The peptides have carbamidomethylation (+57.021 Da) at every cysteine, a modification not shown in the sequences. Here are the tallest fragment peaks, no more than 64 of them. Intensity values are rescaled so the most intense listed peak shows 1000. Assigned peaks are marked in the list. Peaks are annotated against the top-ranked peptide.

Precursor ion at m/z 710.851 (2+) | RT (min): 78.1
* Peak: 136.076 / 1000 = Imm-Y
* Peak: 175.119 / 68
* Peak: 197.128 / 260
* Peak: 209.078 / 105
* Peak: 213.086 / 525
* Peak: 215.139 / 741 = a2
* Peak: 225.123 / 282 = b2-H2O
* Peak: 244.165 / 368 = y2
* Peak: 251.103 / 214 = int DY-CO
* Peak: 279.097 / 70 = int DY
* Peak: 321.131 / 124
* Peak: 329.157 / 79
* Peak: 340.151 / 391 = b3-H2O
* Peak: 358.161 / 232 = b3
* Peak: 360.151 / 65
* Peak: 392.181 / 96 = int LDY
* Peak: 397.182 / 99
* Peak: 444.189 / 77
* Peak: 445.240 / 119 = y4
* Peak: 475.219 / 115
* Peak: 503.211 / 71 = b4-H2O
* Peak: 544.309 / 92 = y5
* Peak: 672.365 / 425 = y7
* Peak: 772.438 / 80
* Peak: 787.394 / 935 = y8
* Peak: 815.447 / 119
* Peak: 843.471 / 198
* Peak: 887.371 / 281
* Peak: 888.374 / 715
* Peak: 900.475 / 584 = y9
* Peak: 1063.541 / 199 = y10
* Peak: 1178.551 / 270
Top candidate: ELDYLDGAVSNPK - 99%
Modifications: none
Formula: C62H97N15O23
Theoretical neutral mass: 1419.6882 Da
Matched intensity: 65%
Observed mass: 1419.687 Da

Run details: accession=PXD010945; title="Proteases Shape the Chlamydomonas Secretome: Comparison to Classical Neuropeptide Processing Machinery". The origin of the sample is Chlamydomonas reinhardtii. Sample conditions: material: soluble secretome of mating gametes; extract: SDS-PAGE gel slice, tryptic digest. Proteolysis was carried out with trypsin. The mass spectrometer was Orbitrap Fusion.